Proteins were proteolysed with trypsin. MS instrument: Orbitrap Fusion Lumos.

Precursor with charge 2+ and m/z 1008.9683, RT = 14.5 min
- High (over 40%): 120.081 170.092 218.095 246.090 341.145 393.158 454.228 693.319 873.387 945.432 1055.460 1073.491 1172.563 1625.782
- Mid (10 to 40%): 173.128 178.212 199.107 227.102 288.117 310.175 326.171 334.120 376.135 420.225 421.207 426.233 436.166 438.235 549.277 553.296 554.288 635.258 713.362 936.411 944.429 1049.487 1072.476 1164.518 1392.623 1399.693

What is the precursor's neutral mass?
The m/z less the proton mass (1.00728), all multiplied by 2, is 2015.922 Da.

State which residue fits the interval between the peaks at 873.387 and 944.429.
The residue mass of alanine (A) is 71.037, which matches the gap of 71.042.

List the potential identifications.
NMFPENLVQAC(cam)FQQYK (confident, 99%)

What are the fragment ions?
218.10: a2+, 341.15: internal PEN, 393.16: b3+, 454.23: internal PENL, 246.09: b2+, 120.08: imm. F, 1055.46: y8-NH3+, 1073.49: b9+, 873.39: y6+, 227.10: internal PE, 713.36: y5+, 944.43: y7+, 421.21: y3-NH3+, 1072.48: y8+, 438.24: y3+, 310.18: y2+, 199.11: internal PE-CO, 553.30: internal PENLV, 376.14: b3-NH3+, 436.17: internal C(cam)FQ, 420.23: y3-H2O+

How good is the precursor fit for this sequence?
The m/z calculates to 1008.9690, so the error is -0.6 ppm.